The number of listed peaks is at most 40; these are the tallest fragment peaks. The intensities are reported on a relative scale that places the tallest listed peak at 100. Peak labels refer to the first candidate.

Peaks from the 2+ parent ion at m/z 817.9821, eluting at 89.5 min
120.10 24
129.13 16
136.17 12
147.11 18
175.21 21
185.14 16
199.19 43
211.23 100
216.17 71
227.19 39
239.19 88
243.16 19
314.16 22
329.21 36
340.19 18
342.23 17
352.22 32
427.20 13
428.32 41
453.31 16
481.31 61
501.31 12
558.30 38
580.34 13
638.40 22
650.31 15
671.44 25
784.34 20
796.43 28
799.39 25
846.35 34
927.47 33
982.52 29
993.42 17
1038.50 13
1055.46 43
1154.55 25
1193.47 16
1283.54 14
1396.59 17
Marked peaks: [(147.11, "y1 +K"), (428.32, "y4 +PLA"), (638.40, "y6 +PL"), (796.43, "y8 +GT"), (982.52, "y9 +W"), (227.19, "b2 +LL"), (314.16, "b3 +S"), (129.13, "y1-H2O"), (199.19, "a2")]
Candidates:
- LLSPELWGTPLPLAK (0.99)
Modifications: none
Chemical formula: C79H127N17O20
Intensity explained: 22%
Bond coverage: 7 of 14
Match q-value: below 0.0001

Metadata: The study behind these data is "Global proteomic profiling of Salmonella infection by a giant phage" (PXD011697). The sample material stems from Salmonella phage SPN3US. Sample conditions: material: cells; medium: M9CA medium with glucose. Digest: trypsin. Analysis was carried out on Orbitrap Fusion Lumos. Fragment masses are of low resolution, good to about 0.5 m/z.